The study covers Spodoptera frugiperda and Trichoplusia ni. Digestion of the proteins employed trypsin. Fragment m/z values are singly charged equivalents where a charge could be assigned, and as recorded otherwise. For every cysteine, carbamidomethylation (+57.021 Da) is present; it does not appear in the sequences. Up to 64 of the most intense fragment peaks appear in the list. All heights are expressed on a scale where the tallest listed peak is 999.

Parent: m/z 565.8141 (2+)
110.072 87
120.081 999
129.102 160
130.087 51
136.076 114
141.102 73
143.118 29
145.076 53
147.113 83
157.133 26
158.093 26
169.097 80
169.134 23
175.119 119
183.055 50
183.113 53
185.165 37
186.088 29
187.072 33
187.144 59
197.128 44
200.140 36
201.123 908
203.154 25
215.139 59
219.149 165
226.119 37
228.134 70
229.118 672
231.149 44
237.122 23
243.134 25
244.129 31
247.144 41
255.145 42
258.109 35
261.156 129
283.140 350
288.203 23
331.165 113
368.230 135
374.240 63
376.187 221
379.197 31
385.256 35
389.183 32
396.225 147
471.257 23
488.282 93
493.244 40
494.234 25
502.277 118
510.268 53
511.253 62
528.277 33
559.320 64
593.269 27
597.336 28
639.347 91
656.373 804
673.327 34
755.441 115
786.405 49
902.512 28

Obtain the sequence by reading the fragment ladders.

The neutral mass of the precursor (m/z 565.8141, 2+) is 1129.614 Da.

y series read C-terminus first; origin at water plus a proton (19.018):
y1 147.113: +128.095 = K
y2 261.156: +114.043 = N
y3 374.240: +113.084 = L/I
y4 488.282: +114.042 = N
y5 559.320: +71.038 = A
y6 656.373: +97.053 = P
y7 755.441: +99.068 = V
y8 902.512: +147.071 = F
From: last y ion; to: whole peptide (MH+); difference: 228.11 = a gap consistent with D + L/I, or E + V, or M + P

b ions: N-terminus first, starting mass one proton (1.007):
b2 229.118: +228.111 = a gap consistent with D + L/I, or E + V, or M + P
b3 376.187: +147.069 = F

So far the sequence reads <228.111>FVPANLNK, with masses in place of the unread parts. Leu and Ile weigh the same, so both are written L.

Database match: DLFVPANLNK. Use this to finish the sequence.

Gap 228.111 -> DL (228.111)
The whole peptide comes to 1129.613 Da, against 1129.614 measured.

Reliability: 99%
Ions assigned:
147.113 → y1
261.156 → y2
374.240 → y3
488.282 → y4
559.320 → y5
656.373 → y6
755.441 → y7
902.512 → y8
229.118 → b2
376.187 → b3
129.102 → y1-H2O
130.087 → y1-NH3
244.129 → y2-NH3
471.257 → y4-NH3
639.347 → y6-NH3
201.123 → a2
141.102 → int PA-CO
158.093 → int AN-CO
169.097 → int PA
169.134 → int VP-CO
186.088 → int AN
197.128 → int VP
200.140 → int NL-CO
219.149 → int FV-CO
228.134 → int NL
247.144 → int FV
283.140 → int PAN
396.225 → int PANL
510.268 → int PANLN
120.081 → immonium F